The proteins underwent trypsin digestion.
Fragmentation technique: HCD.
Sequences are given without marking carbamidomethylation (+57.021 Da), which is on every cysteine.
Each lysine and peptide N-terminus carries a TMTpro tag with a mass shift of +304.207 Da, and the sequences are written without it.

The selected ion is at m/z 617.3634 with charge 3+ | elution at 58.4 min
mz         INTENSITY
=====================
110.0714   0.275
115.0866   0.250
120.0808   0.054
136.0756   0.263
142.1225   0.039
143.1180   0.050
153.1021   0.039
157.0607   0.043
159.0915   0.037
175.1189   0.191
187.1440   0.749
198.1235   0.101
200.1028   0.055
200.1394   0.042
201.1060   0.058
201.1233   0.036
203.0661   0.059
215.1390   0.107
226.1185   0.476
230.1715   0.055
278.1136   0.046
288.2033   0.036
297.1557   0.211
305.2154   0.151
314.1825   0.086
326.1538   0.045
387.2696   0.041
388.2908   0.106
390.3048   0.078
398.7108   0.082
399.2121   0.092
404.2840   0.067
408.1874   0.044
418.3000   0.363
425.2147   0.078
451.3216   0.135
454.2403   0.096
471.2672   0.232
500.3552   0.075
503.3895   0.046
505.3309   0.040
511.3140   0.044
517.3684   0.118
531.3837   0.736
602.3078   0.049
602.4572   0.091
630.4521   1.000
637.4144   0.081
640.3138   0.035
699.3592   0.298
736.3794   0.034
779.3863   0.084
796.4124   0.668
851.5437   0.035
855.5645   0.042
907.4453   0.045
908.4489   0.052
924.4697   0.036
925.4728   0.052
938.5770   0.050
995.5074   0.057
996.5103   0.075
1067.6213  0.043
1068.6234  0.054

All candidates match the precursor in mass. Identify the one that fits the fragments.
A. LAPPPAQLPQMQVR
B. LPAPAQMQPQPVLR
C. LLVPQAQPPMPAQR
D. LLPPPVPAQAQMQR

Best fit: C
How many b and y ions match? 3 for A, 4 for B, 12 for C and 3 for D.

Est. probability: 0.99
Labelled peaks: 175.12 (y1), 471.27 (y4), 602.31 (y5), 699.36 (y6), 796.41 (y7), 398.71 (y7^2), 924.47 (y8), 995.51 (y9), 418.30 (b1), 531.38 (b2), 630.45 (b3), 855.56 (b5), 454.24 (y4-NH3), 779.39 (y7-NH3), 907.45 (y8-NH3), 390.30 (a1), 503.39 (a2), 602.46 (a3), 198.12 (int. PQ-CO), 200.10 (int. QA), 226.12 (int. PQ), 297.16 (int. PQA), 326.15 (int. PPM), 425.21 (int. PQAQ), 305.22 (cleaved tag)